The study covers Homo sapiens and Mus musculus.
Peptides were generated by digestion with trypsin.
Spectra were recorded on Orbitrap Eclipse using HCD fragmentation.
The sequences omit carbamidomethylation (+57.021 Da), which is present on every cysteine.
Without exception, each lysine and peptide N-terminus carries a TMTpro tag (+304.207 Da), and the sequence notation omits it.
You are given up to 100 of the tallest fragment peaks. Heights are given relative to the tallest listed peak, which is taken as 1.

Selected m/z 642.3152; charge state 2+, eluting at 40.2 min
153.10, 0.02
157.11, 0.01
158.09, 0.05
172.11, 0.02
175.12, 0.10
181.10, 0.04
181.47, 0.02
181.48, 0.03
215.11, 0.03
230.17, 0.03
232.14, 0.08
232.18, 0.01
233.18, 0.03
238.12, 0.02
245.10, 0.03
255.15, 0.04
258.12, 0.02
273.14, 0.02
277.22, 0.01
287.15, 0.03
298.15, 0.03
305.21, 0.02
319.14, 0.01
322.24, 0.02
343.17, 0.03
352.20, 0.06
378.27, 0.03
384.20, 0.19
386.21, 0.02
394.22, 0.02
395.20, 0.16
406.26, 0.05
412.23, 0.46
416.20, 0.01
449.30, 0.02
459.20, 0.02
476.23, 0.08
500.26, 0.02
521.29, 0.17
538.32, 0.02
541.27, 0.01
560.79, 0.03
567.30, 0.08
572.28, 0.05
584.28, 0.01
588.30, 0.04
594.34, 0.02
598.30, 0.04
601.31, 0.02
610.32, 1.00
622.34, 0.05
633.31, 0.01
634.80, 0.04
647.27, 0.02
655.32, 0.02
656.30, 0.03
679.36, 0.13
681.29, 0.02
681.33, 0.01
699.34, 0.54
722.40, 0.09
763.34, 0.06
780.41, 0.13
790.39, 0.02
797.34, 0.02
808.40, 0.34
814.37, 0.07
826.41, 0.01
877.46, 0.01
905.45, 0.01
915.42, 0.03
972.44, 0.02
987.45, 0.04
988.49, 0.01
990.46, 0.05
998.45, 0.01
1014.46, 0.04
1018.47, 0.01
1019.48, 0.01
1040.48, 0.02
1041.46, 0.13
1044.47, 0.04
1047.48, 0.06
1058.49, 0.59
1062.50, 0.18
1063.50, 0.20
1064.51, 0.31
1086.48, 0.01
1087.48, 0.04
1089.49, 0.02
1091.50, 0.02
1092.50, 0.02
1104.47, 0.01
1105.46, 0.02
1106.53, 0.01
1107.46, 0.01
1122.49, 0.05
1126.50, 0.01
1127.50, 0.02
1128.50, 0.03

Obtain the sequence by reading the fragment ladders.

Given a precursor m/z of 642.3152 and a charge of 2+, the neutral mass equals 1282.616 Da.

Reading from the C-terminal end, the y series starts at water plus a proton (19.018):
y1 175.12: +156.10 = R
y2 232.14: +57.02 = G
y4 476.23: +244.09 = a gap (could be M(+15.99) + P, in either order)
y ion 763.34: +287.11 = a gap (could be T + W, in either order)
From the final y ion to the whole peptide (MH+): 520.28 = a gap (could be D + T, or E + S, after taking off the terminal +304.21, in either order)

b ions, from the N-terminus, starting at a proton (1.007):
b1 406.26: +405.25 = T with the terminal +304.21
b2 521.29: +115.03 = D
b3 622.34: +101.05 = T
b4 679.36: +57.02 = G
b5 808.40: +129.04 = E
b6 905.45: +97.05 = P
Gap from the last b ion to MH+ - H2O: 360.16 = a gap (residues unknown)

From b 905.45, y 232.14 and the neutral mass: 147.04 = M(+15.99)

Record: peptide TDTGEPM(+15.99)GR, matched; mass 1282.615 Da, calculated.

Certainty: near certain, 99%
Ions assigned: 175.12 y(1)+, 232.14 y(2)+, 476.23 y(4)+, 763.34 y(7)+, 406.26 b(1)+, 521.29 b(2)+, 622.34 b(3)+, 679.36 b(4)+, 808.40 b(5)+, 905.45 b(6)+, 157.11 y(1)-H2O+, 158.09 y(1)-NH3+, 215.11 y(2)-NH3+, 412.23 y(4)-CH4SO+, 459.20 y(4)-NH3+, 541.27 y(5)-CH4SO+, 598.30 y(6)-CH4SO+, 699.34 y(7)-CH4SO+, 814.37 y(8)-CH4SO+, 790.39 b(5)-H2O+, 988.49 b(7)-CH4SO+, 1091.50 b(8)-H2O+, 378.27 a(1)+, 594.34 a(3)+, 780.41 a(5)+, 877.46 a(6)+, 610.32 prec-CH4SO++, 633.31 prec-H2O++, 305.21 cleaved tag, 1092.50 b(8)-H2O+ iso1